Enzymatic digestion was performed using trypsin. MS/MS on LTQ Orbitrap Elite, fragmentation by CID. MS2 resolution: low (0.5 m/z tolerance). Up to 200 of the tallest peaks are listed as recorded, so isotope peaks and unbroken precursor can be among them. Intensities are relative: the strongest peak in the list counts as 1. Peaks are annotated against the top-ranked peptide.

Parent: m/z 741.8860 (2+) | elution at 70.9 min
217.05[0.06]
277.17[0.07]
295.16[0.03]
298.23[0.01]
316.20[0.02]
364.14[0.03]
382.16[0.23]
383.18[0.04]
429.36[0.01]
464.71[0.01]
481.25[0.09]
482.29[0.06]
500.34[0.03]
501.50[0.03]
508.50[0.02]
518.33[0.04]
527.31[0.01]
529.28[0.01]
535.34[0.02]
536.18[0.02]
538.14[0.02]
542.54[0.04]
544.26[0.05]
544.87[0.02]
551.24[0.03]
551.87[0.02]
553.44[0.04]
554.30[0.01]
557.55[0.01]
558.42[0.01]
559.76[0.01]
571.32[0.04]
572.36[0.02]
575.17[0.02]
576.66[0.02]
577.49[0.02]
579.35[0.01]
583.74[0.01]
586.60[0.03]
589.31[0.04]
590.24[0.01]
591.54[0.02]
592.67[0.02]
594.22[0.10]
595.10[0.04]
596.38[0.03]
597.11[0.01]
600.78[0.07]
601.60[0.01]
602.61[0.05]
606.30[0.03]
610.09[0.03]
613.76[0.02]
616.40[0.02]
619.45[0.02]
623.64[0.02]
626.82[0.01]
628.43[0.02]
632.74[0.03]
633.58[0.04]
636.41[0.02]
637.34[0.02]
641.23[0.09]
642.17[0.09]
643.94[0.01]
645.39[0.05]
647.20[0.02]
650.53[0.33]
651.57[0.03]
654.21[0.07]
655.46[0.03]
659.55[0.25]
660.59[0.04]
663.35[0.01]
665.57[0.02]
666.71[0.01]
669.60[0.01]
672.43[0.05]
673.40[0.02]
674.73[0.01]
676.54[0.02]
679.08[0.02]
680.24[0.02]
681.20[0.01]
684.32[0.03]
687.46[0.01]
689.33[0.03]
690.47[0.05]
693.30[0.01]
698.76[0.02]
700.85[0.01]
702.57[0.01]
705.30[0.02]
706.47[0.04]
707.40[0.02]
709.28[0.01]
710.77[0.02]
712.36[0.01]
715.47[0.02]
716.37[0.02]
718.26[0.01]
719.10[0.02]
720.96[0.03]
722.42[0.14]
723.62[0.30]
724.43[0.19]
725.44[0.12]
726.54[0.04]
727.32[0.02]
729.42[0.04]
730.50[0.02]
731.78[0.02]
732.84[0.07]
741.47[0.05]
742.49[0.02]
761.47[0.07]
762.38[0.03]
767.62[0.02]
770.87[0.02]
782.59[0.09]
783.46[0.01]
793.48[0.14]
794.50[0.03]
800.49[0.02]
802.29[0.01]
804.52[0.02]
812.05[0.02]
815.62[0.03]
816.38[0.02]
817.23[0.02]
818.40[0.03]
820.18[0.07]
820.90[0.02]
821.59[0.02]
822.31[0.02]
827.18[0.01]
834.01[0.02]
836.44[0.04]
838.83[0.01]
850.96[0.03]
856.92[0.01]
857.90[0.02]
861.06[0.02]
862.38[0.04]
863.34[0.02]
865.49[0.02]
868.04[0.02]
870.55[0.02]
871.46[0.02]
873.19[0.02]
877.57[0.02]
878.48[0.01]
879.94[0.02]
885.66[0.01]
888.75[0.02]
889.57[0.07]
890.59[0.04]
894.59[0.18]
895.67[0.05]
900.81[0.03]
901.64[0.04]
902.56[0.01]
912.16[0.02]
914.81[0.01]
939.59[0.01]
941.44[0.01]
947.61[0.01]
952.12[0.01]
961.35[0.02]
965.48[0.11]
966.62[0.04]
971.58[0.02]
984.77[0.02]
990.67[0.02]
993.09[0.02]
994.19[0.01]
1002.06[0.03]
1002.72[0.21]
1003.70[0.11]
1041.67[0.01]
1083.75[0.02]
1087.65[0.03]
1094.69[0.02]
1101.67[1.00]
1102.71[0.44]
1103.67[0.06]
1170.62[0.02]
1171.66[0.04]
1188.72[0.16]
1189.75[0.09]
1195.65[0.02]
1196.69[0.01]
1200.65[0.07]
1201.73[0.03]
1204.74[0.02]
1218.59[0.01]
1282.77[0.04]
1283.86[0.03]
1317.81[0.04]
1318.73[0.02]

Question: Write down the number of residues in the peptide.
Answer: The peptide has 14 residues.

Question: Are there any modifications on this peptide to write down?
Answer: None to report.

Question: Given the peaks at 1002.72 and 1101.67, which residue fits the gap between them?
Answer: The gap equals 98.95 and corresponds to valine (V), which has a residue mass of 99.07.

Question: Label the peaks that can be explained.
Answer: 295.16 is y2+, 382.16 is y3+, 481.25 is y4+, 594.22 is y5+, 722.42 is y6+, 793.48 is y7+, 894.59 is y8+, 965.48 is y9+, 1094.69 is y10+, 1195.65 is y11+, 1282.77 is y12+, 518.33 is b5+, 589.31 is b6+, 761.47 is b8+, 889.57 is b9+, 1002.72 is b10+, 1101.67 is b11+, 1188.72 is b12+, 659.55 is b13++, 277.17 is y2-H2O+, 364.14 is y3-H2O+, 500.34 is b5-H2O+, 571.32 is b6-H2O+, 672.43 is b7-H2O+, 1170.62 is b12-H2O+, 1171.66 is b12-NH3+, 650.53 is b13-H2O++, 383.18 is y3+ iso1, 572.36 is b6-H2O+ iso1, 590.24 is b6+ iso1, 595.10 is y5+ iso1, 673.40 is b7-H2O+ iso1, 762.38 is b8+ iso1, 794.50 is y7+ iso1, 890.59 is b9+ iso1, 895.67 is y8+ iso1, 966.62 is y9+ iso1, 1003.70 is b10+ iso1, 1102.71 is b11+ iso1, 1189.75 is b12+ iso1, 1196.69 is y11+ iso1, 1283.86 is y12+ iso1

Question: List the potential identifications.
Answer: SLSTEATAKIVSEF
Chance of being right: 0.99

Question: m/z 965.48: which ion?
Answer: The peak at m/z 965.48 is the ion y9+, which here means the last 9 residues (ATAKIVSEF), charge 1+.

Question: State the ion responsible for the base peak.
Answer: The peak at m/z 1101.67 is b11+: the first 11 residues (SLSTEATAKIV), charge 1+.

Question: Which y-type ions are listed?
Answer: y2, y3, y4, y5, y6, y7, y8, y9, y10, y11 and y12.

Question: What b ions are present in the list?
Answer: b5, b6, b8, b9, b10, b11, b12 and b13.